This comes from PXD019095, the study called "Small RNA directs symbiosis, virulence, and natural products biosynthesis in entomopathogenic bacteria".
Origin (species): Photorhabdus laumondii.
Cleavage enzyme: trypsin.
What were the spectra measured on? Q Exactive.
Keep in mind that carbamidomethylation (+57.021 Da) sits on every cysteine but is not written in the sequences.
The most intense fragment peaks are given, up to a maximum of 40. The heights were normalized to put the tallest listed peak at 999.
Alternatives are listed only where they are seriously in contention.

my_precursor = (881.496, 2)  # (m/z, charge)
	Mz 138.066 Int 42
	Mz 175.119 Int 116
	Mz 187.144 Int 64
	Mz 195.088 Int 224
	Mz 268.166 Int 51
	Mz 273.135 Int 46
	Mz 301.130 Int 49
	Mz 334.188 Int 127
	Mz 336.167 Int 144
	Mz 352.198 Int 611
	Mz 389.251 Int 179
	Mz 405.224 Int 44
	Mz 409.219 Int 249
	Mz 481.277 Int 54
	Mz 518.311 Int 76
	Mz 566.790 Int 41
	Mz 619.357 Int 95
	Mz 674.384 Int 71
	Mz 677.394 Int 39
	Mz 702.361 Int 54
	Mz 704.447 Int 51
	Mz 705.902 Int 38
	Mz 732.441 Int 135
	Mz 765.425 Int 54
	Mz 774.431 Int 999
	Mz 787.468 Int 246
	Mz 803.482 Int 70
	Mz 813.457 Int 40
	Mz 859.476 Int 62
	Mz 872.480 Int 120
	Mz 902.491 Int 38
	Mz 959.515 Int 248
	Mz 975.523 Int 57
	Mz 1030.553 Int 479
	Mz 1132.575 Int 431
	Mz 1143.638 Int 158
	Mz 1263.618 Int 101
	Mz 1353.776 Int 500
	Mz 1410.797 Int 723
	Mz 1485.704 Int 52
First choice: TLHGPLIAGDIGLDTIR
Assignment confidence: 0.99
PTMs: none | Elemental formula: C78H132N22O24 | Share of listed intensity explained: 81% | Cleavages seen: 11 of 16 | Protein match: DUF4276 family protein (GPY51_21105, A0A6L9JWW6) | Position in protein: 181-197 | Organism: Photorhabdus laumondii | Precursor neutral mass: 1760.977 Da | Residues whose order the peaks leave open: T1-L2, P5-L6, G12-D14, T15-I16
What each peak is:
	Mz 138.066 Int 42 [none]
	Mz 175.119 Int 116 [y1]
	Mz 187.144 Int 64 [a2]
	Mz 195.088 Int 224 [int. HG]
	Mz 268.166 Int 51 [int. GPL]
	Mz 273.135 Int 46 [none]
	Mz 301.130 Int 49 [none]
	Mz 334.188 Int 127 [b3-18]
	Mz 336.167 Int 144 [none]
	Mz 352.198 Int 611 [b3]
	Mz 389.251 Int 179 [y3]
	Mz 405.224 Int 44 [int. LHGP]
	Mz 409.219 Int 249 [b4]
	Mz 481.277 Int 54 [none]
	Mz 518.311 Int 76 [none]
	Mz 566.790 Int 41 [none]
	Mz 619.357 Int 95 [b6]
	Mz 674.384 Int 71 [y6]
	Mz 677.394 Int 39 [y13^2]
	Mz 702.361 Int 54 [none]
	Mz 704.447 Int 51 [a7]
	Mz 705.902 Int 38 [y14^2]
	Mz 732.441 Int 135 [b7]
	Mz 765.425 Int 54 [y15-18^2]
	Mz 774.431 Int 999 [y15^2]
	Mz 787.468 Int 246 [y7]
	Mz 803.482 Int 70 [b8]
	Mz 813.457 Int 40 [none]
	Mz 859.476 Int 62 [none]
	Mz 872.480 Int 120 [none]
	Mz 902.491 Int 38 [y8]
	Mz 959.515 Int 248 [y9]
	Mz 975.523 Int 57 [b10]
	Mz 1030.553 Int 479 [y10]
	Mz 1132.575 Int 431 [none]
	Mz 1143.638 Int 158 [y11]
	Mz 1263.618 Int 101 [none]
	Mz 1353.776 Int 500 [y13]
	Mz 1410.797 Int 723 [y14]
	Mz 1485.704 Int 52 [none]